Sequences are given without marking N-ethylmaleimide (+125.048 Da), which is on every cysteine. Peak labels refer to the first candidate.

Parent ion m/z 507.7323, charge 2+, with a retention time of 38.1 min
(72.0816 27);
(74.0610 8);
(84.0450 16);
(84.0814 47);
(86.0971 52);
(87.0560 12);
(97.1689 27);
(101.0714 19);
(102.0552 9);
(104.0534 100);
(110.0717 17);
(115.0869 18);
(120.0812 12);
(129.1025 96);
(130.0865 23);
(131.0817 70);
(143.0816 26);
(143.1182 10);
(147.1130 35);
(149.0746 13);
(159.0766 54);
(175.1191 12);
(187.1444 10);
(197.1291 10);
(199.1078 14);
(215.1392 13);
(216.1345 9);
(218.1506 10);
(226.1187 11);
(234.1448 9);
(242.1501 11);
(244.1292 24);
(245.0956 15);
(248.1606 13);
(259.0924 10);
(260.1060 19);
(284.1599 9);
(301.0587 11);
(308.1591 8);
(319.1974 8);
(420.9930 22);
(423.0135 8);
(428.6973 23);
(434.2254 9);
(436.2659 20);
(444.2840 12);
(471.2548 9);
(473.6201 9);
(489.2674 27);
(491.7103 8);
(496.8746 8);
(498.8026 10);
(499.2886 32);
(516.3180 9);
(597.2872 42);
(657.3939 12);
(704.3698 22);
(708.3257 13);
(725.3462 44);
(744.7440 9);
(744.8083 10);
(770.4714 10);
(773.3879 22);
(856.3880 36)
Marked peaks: imm T = 74.06; imm Q-NH3 = 84.05; imm K-NH3 = 84.08; imm Q = 101.07; imm M = 104.05; y1-H2O = 129.10; y1-NH3 = 130.09; a2 = 131.08; y1 = 147.11; b2 = 159.08; y2 = 248.16; y3 = 319.20; y7 2+ = 428.70; y4 = 434.23; y5 = 597.29; y6-NH3 = 708.33; y6 = 725.35; y7 = 856.39
Candidates:
1. SAMQYDATK (very high, 99%)
Calculated monoisotopic mass: 1013.4488 Da
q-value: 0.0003
Protein: Zinc-finger protein at 72D, isoform B (Zn72D, Q86BI3)
Protein positions: 76-84
Organism: Drosophila melanogaster

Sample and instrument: The material is from Drosophila melanogaster. Sample details: strain: S2R+; material: cells; genotype: control knockdown (lacZ dsRNA). Proteolytic enzyme: trypsin. Instrument = Q Exactive Plus; fragmentation = HCD.